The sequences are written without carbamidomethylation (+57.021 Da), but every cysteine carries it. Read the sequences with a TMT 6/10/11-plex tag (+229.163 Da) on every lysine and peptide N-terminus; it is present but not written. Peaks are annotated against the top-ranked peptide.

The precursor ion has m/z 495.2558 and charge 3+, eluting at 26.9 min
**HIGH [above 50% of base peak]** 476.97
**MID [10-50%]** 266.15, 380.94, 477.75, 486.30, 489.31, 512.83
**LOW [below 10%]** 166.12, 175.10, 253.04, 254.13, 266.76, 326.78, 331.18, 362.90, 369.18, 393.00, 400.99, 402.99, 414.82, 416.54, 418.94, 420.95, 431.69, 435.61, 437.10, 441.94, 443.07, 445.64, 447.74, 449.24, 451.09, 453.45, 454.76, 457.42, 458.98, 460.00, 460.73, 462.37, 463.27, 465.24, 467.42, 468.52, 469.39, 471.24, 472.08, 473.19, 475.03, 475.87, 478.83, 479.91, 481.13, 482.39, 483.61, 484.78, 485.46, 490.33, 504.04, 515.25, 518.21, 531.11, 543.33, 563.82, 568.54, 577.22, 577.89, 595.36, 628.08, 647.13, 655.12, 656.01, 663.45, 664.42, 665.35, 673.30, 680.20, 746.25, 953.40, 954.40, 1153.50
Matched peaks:
y1 175.10
y2(2+) 166.12
y4(2+) 266.15
y7(2+) 402.99
y8(2+) 471.24
b3 543.33
b7 953.40
b7(2+) 476.97
b8(2+) 512.83
b9 1153.50
b9(2+) 577.22
a3 515.25
parent-H2O(3+) 489.31
b7 isotope 954.40
Sequences that fit: {"QGQHGTDAERR": "almost certain"}
Elemental formula: C56[13C]4H99N22[15N]O21 | Calculated monoisotopic mass: 1482.7490 Da | Backbone bonds with an ion: 6 of 10 | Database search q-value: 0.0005 | Protein match: Rho GTPase-activating protein 17 (Arhgap17, Q99N37) | Residues: 55-65 | Taxon: Rattus norvegicus | Termini: one end was not made by the enzyme | Residues whose order the peaks leave open: Q1-Q3, G5-D7

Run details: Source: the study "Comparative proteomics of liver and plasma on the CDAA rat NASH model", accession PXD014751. The sample under study is from Rattus norvegicus. Conditions of this sample: strain: Han Wistar (RjHan:WI); time: 12 weeks on diet; diet: CDAA and CSAA animals mixed in one TMT plex. Digest: trypsin. Precursors were fragmented using CID; instrument: Orbitrap Fusion Lumos. Expect fragment mass errors of up to 0.5 m/z.